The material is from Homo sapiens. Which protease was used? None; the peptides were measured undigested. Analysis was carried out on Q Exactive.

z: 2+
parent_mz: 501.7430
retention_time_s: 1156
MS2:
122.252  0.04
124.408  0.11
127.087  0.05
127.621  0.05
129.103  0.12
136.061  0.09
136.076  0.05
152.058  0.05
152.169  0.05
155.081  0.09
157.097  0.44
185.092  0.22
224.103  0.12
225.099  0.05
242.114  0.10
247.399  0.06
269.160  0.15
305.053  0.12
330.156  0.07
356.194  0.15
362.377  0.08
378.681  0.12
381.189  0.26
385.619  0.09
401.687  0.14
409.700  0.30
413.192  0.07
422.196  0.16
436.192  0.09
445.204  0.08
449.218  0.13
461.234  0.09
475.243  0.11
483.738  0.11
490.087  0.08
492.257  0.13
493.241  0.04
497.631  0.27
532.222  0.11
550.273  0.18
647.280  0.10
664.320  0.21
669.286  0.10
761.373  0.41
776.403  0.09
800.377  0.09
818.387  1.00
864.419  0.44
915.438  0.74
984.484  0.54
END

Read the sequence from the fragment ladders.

The precursor at m/z 501.7430 with charge 2+ has a neutral mass of 1001.471 Da.

Series: y; read from: C-terminus; start: water plus a proton (19.018):
y2 269.160: +250.142 = possibly H + L/I (order not shown)
y3 356.194: +87.034 = S
y5 550.273: +194.079 = possibly G + H (order not shown)
y6 664.320: +114.047 = N
y7 761.373: +97.053 = P
y8 818.387: +57.014 = G
y9 915.438: +97.051 = P
Last y -> MH+ (whole peptide): 87.04 = S

Starting from a proton (1.007), the b series reads from the N-terminus:
b2 185.092: +184.085 = possibly P + S (order not shown)
b3 242.114: +57.022 = G
b? 647.280: +405.166 = a gap, left open
Spacing between the final b ion and MH+ minus water: 337.19 = a gap, left open

Partial sequence: SPGPN<194.079>S<250.142>.

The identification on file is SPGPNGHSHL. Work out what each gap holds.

The gap of 194.079 is GH, calculated 194.080.
The gap of 250.142 is HL, calculated 250.143.
The peptide's calculated mass is 1001.468 Da.

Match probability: 0.99
Annotated peaks: [(127.087, "int(PG-CO)"), (155.081, "int(PG)"), (157.097, "a2"), (185.092, "b2"), (224.103, "b3-H2O"), (225.099, "int(HS)"), (242.114, "b3"), (269.160, "y2"), (356.194, "y3"), (381.189, "y7 2+"), (409.700, "y8 2+"), (436.192, "b9 2+"), (449.218, "y9-H2O 2+"), (475.243, "y4-H2O"), (550.273, "y5"), (647.280, "b7"), (664.320, "y6"), (761.373, "y7"), (800.377, "y8-H2O"), (818.387, "y8"), (915.438, "y9")]